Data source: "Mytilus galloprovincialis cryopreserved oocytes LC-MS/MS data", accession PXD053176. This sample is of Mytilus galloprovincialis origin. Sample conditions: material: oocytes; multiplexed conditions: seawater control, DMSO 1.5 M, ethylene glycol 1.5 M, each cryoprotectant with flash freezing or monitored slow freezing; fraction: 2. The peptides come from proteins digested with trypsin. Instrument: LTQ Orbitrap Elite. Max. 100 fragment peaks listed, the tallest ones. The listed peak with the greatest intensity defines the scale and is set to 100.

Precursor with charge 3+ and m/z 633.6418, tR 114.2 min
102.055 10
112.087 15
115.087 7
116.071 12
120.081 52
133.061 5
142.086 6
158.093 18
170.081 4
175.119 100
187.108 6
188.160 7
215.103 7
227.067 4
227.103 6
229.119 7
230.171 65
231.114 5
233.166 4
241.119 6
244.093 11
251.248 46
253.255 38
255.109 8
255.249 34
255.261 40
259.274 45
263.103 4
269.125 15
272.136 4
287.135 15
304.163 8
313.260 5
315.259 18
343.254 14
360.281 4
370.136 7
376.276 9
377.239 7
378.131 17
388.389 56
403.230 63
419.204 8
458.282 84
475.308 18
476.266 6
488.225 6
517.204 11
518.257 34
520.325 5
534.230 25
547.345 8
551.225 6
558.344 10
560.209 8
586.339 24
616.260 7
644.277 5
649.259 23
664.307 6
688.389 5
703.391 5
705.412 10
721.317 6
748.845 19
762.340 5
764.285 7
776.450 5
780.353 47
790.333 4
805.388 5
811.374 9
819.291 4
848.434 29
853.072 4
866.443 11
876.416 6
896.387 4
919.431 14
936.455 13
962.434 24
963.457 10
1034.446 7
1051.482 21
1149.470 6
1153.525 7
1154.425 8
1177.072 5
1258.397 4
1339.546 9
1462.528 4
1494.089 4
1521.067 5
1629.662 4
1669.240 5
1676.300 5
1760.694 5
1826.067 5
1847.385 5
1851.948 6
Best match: (+229.16)-LDQFDN(+0.98)RFDDVER
Confidence in the match: almost certain
Could also be: none close
Modified residues: a TMT 6/10/11-plex tag on the N-terminus and deamidation on N6 | Elemental formula: C79[13C]4H124N21[15N]O29 | Mass error: +1.4 ppm | Share of listed intensity explained: 54% | Bond coverage: 10 of 12 | Protein match: Uncharacterized protein (MGAL_10B060635, A0A8B6GB76) | Position in protein: 106-118 | Protein's organism: Mytilus galloprovincialis | Precursor neutral mass: 1897.904 Da | Residues whose order the peaks leave open: F4-D5, F8-D9
Peak annotations:
y1: 175.119
b2: 458.282
cleaved tag: 230.171
y3: 403.230
imm. F: 120.081
y6: 780.353
y4: 518.257
b5: 848.434
internal FDN(+0.98)R: 534.230
b3: 586.339
y8: 1051.482
b10^2: 748.845
y1-NH3: 158.093
a1: 315.259
internal FDN(+0.98): 378.131
imm. R-NH3: 112.087
y2-NH3: 287.135
b1: 343.254
y7-NH3: 919.431
y7: 936.455
internal DQ: 244.093
a3: 558.344
imm. E: 102.055
b6: 963.457
y2: 304.163
internal N(+0.98)RF: 419.204
internal VE: 229.119
y8-NH3: 1034.446
internal DV: 215.103
y5-NH3: 616.260
internal DV-CO: 187.108
y11^2: 721.317
y6-H2O: 762.340
internal FD: 263.103
internal N(+0.98)R: 272.136